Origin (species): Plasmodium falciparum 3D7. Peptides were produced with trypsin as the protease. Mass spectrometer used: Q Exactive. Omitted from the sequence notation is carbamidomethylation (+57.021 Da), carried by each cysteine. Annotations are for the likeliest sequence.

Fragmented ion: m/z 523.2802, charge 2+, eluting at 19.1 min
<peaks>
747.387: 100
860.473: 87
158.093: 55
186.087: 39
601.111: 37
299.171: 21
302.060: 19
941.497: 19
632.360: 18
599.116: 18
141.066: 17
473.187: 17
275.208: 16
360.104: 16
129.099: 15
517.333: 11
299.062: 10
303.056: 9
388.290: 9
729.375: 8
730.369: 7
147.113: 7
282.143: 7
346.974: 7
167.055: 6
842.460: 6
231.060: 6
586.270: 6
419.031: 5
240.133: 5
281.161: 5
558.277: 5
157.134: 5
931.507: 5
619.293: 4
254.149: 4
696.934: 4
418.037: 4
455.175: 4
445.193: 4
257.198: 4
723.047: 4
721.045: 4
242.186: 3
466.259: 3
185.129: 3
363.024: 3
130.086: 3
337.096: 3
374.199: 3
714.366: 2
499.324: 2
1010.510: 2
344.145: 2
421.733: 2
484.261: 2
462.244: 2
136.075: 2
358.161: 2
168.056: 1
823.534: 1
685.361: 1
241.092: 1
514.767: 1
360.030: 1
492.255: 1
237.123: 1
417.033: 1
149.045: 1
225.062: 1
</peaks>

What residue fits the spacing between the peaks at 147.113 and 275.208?
A residue mass of 128.095, that of lysine (K), matches the observed gap of 128.095.

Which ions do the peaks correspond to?
147.113 -> y1; 275.208 -> y2; 388.290 -> y3; 517.333 -> y4; 632.360 -> y5; 747.387 -> y6; 374.199 -> y6++; 860.473 -> y7; 931.507 -> y8; 466.259 -> y8++; 186.087 -> b2; 299.171 -> b3; 130.086 -> y1-NH3; 257.198 -> y2-H2O; 499.324 -> y4-H2O; 729.375 -> y6-H2O; 730.369 -> y6-NH3; 842.460 -> y7-H2O; 421.733 -> y7-H2O++; 281.161 -> b3-H2O; 282.143 -> b3-NH3; 158.093 -> a2; 514.767 -> precursor-NH3++; 157.134 -> internal AL-CO; 185.129 -> internal AL; 231.060 -> internal N(+0.98)D; 242.186 -> internal IK; 344.145 -> internal LN(+0.98)D; 358.161 -> internal DEI; 360.104 -> internal N(+0.98)DE; 473.187 -> internal LN(+0.98)DE

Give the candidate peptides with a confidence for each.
{"NALN(+0.98)DEIKK": 0.99}

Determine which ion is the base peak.
At m/z 747.387: y6, corresponding to the last 6 residues (NDEIKK), charge 1+.